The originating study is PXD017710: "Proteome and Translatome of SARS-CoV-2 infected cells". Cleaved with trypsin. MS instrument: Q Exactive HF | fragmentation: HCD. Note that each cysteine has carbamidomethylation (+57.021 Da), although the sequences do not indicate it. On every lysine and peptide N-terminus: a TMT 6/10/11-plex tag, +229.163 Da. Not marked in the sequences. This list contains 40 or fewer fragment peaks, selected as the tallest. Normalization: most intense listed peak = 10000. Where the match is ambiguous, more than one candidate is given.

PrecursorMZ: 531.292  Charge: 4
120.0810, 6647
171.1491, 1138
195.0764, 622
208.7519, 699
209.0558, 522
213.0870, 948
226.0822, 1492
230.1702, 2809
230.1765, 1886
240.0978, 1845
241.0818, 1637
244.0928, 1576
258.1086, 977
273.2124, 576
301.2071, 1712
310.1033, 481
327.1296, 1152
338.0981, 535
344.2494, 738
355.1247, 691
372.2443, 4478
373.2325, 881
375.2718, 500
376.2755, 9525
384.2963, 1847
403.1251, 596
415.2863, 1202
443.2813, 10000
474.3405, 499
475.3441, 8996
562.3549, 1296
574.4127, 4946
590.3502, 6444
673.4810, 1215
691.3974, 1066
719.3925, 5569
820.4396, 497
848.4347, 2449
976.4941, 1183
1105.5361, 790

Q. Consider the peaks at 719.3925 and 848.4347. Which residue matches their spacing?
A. Subtraction gives 129.0422, which matches the residue mass of glutamate (E) (129.0426).

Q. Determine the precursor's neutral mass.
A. The m/z less the proton mass (1.00728), all multiplied by 4, is 2121.139 Da.

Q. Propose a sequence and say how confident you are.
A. AAAFEEQENETVVVK
Match confidence: secure, 99%

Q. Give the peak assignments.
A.
120.0810	immonium F
226.0822	int. EN-H2O
230.1702	intact tag
240.0978	int. EQ-H2O
244.0928	int. EN
258.1086	int. EQ
273.2124	a1
301.2071	b1
344.2494	a2
372.2443	b2
376.2755	y1
415.2863	a3
443.2813	b3
475.3441	y2
562.3549	a4
574.4127	y3
590.3502	b4
673.4810	y4
691.3974	a5
719.3925	b5
820.4396	a6
848.4347	b6
976.4941	b7
1105.5361	b8

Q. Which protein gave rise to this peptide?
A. Talin-1 (TLN1, Q9Y490), residues 2477 to 2491.

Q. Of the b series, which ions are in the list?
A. b1, b2, b3, b4, b5, b6, b7 and b8.